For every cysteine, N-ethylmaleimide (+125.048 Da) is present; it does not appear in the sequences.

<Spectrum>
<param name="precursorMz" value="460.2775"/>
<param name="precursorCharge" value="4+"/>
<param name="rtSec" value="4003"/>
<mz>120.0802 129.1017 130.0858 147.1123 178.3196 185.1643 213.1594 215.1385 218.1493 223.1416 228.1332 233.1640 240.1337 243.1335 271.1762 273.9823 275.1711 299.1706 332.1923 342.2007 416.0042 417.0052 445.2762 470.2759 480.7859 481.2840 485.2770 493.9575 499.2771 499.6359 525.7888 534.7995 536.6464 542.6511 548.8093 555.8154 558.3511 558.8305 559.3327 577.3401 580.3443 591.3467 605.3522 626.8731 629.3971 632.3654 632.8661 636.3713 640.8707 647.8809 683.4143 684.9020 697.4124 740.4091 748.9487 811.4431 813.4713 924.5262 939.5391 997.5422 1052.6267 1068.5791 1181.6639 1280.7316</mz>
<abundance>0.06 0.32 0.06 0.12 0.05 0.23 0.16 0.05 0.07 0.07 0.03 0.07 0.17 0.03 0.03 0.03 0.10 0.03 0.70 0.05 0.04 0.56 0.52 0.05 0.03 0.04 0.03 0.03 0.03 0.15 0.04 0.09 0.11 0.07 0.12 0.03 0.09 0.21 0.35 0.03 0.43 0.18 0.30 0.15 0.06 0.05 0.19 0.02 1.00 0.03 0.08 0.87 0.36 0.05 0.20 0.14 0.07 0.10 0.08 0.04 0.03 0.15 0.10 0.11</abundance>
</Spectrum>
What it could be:
1. VLEKPERPFLAILGGAK	99%
PTMs: none | Chemical formula: C86H144N22O22 | Mass error: -0.9 ppm | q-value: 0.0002 | Measured neutral mass: 1837.081 Da | Residues whose order the peaks leave open: E6-F9
Assigned peaks: y(1) (147.1123) | y(2) (218.1493) | y(3) (275.1711) | y(4) (332.1923) | y(5) (445.2762) | y(5)^2 (223.1416) | y(7) (629.3971) | y(12)^2 (636.3713) | y(13)^2 (684.9020) | y(14)^2 (748.9487) | y(14)^3 (499.6359) | y(15)^2 (813.4713) | y(15)^3 (542.6511) | y(16)^3 (580.3443) | b(2) (213.1594) | b(3) (342.2007) | b(9)^2 (548.8093) | b(10)^2 (605.3522) | b(11) (1280.7316) | b(11)^2 (640.8707) | b(12)^2 (697.4124) | y(1)-H2O (129.1017) | y(1)-NH3 (130.0858) | a(2) (185.1643) | int(LE-CO) (215.1385) | int(LGG) (228.1332) | int(LE) (243.1335) | int(LGGA) (299.1706) | int(PERPFL) (740.4091) | F immonium (120.0802)

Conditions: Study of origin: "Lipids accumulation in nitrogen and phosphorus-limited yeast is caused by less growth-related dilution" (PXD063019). Species listed for the study: Yarrowia lipolytica and Rhodotorula toruloides. Digestion protease: trypsin. Acquired with HCD fragmentation.